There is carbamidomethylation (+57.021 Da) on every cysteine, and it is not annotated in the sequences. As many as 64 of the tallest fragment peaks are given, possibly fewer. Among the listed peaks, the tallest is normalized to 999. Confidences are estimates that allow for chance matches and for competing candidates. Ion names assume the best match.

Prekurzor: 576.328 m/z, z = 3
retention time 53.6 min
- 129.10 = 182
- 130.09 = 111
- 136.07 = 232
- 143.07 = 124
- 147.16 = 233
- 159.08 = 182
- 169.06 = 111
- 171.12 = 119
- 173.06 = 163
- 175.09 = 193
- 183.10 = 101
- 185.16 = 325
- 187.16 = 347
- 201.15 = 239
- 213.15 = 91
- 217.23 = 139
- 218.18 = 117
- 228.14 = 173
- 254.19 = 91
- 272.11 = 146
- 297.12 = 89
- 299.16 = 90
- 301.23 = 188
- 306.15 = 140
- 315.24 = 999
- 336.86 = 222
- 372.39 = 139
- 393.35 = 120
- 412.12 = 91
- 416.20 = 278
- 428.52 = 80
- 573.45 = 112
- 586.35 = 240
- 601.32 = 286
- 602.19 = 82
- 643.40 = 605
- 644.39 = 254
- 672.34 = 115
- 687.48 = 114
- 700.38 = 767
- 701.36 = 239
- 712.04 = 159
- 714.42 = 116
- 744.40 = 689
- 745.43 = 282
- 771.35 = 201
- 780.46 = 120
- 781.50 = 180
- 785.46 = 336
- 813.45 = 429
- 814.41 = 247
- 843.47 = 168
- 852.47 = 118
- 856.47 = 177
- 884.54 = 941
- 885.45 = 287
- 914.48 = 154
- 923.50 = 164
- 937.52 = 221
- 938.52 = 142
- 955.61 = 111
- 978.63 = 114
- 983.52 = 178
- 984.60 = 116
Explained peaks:
147.16,y1 +K
218.18,y2 +A
315.24,y3 +P
416.20,y4 +T
586.35,y6 +GL
643.40,y7 +G
744.40,y8 +T
843.47,y9 +V
914.48,y10 +A
201.15,b2 +VT
601.32,b5 +RDE
301.23,b5++
700.38,b6 +V
813.45,b7 +I
884.54,b8 +A
983.52,b9 +V
129.10,y1-H2O
183.10,b2-H2O
173.06,a2
672.34,a6
785.46,a7
602.19,b5 iso1
644.39,y7 iso1
701.36,b6 iso1
745.43,y8 iso1
885.45,b8 iso1
984.60,b9 iso1
Possible identities:
  VTRDEVIAVTGGLTPAK (confidence 99%)
Modified residues: none
Chemical formula: C75H131N21O25
Calculated monoisotopic mass: 1725.9625 Da
Explained intensity: 61%
Bonds covered: 12 of 16
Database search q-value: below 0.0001
Protein match: Diol/glycerol dehydratase large subunit domain-containing protein (MSMEI_1510, I7FGK5)
Position in protein: 108-124

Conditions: Sample organism: Mycolicibacterium smegmatis. The proteins underwent trypsin digestion. The experiment used Orbitrap Fusion as its mass spectrometer. Expect fragment mass errors of up to 0.5 m/z.